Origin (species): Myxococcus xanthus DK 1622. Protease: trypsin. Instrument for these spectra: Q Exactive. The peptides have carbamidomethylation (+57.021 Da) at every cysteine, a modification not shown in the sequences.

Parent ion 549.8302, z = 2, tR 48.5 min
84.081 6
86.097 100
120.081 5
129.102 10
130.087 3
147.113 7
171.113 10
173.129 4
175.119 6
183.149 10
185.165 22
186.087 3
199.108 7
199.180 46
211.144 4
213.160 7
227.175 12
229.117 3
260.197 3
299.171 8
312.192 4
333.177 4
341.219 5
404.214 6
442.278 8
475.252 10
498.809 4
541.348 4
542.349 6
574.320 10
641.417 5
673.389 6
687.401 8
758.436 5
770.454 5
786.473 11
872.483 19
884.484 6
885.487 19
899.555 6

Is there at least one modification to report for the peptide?
The answer is no.

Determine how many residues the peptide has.
The peptide is 11 residues long.

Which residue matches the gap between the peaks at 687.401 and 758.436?
For a gap of 71.035, the match is alanine (A), with residue mass 71.037.

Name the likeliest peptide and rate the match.
LINALVAAGEK
Probability: 99%
Alternative assignments: -

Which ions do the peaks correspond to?
- 147.113: y(1)
- 333.177: y(3)
- 404.214: y(4)
- 475.252: y(5)
- 574.320: y(6)
- 687.401: y(7)
- 758.436: y(8)
- 872.483: y(9)
- 227.175: b(2)
- 341.219: b(3)
- 129.102: y(1)-H2O
- 130.087: y(1)-NH3
- 199.180: a(2)
- 171.113: int(VA)
- 185.165: int(LV-CO)
- 186.087: int(NA)
- 213.160: int(LV)
- 299.171: int(INA)
- 84.081: immonium K-NH3
- 86.097: immonium L/I